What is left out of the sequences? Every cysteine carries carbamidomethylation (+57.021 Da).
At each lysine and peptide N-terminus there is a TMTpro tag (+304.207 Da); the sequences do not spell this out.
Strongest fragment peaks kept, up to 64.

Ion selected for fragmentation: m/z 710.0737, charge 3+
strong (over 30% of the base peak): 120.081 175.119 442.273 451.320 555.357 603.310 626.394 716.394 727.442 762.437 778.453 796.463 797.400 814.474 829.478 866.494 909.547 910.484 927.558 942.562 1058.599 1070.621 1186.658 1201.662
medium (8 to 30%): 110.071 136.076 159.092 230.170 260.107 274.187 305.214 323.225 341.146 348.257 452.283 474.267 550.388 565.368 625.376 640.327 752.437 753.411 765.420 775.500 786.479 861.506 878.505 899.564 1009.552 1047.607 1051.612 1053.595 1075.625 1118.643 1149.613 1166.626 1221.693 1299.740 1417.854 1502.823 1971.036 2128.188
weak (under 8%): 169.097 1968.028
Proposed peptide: HLATSLMQLLLEAEVR, 99%
PTMs: only the fixed ones; Error: -2.5 ppm; Share of listed intensity explained: 60%; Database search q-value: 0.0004; Protein match: Exocyst complex component (Exoc6b, A0ABK0M2U2); Species: Rattus norvegicus; Neutral mass: 2127.199 Da
Assigned peaks:
ion	m/z
b5-H2O	796.463
y7	829.478
y6	716.394
b6-H2O	909.547
y8	942.562
b5	814.474
b3	626.394
y9	1070.621
b2	555.357
b6	927.558
b1	442.273
b8	1186.658
b7	1058.599
y10	1201.662
y5	603.310
y1	175.119
b4	727.442
y2	274.187
y4	474.267
a6	899.564
y9-NH3	1053.595
imm(H)	110.071
b9	1299.740
internal-MQ	260.107
whole tag	305.214
a5	786.479
y13	1502.823

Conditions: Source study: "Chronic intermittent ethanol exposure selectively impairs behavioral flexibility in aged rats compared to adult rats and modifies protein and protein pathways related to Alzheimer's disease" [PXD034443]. The sample derives from Rattus norvegicus. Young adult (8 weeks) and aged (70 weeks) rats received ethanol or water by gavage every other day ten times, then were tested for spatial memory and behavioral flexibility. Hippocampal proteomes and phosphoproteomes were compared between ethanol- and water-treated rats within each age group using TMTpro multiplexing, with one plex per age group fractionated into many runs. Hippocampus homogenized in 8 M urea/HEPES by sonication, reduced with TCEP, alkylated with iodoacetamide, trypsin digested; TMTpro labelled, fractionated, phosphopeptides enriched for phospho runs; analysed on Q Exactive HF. The digesting enzyme was trypsin. Acquisition instrument: Q Exactive HF.